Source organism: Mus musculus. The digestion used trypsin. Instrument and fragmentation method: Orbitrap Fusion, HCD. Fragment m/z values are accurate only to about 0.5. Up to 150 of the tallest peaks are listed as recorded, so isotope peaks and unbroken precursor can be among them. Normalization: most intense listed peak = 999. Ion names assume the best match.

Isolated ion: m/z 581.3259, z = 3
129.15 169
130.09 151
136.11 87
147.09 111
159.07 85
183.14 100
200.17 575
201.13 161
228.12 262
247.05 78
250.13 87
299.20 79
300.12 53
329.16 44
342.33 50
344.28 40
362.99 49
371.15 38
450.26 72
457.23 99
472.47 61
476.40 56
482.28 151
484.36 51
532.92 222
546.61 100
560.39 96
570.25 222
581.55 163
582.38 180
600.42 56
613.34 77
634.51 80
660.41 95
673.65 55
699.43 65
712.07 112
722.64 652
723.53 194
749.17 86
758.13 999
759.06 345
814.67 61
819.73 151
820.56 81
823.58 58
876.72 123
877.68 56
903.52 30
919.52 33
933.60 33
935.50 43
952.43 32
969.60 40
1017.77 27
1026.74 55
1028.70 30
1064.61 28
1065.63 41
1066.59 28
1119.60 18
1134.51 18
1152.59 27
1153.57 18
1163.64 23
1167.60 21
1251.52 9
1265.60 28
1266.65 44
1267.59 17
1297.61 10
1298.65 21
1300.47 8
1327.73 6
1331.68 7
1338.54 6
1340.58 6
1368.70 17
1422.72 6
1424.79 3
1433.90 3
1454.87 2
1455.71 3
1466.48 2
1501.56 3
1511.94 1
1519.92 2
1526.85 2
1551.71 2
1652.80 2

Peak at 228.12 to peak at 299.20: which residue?
Observed difference: 71.08. Matching residue: alanine (A). Residue mass: 71.04.

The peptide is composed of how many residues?
Residues: 16.

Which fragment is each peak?
y1-H2O = 129.15, y1 = 147.09, a2 = 200.17, b2 = 228.12, y2 = 250.13, b3 = 299.20, y4 = 450.26, y13(3+) or a5 = 482.28, y10(2+) = 560.39, y13(2+) = 722.64, y14-H2O(2+) = 749.17, y14(2+) = 758.13, y15(2+) = 814.67, y8 = 876.72, y8+i = 877.68, b9-H2O = 919.52, y10 = 1119.60

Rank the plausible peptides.
NIAPNISRAEIISLCK (99%)

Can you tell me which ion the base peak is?
The signal at m/z 758.13 corresponds to y14(2+), namely the last 14 residues (APNISRAEIISLCK), charge 2+.

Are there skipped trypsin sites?
The enzyme failed to cut after R8, giving a count of 1.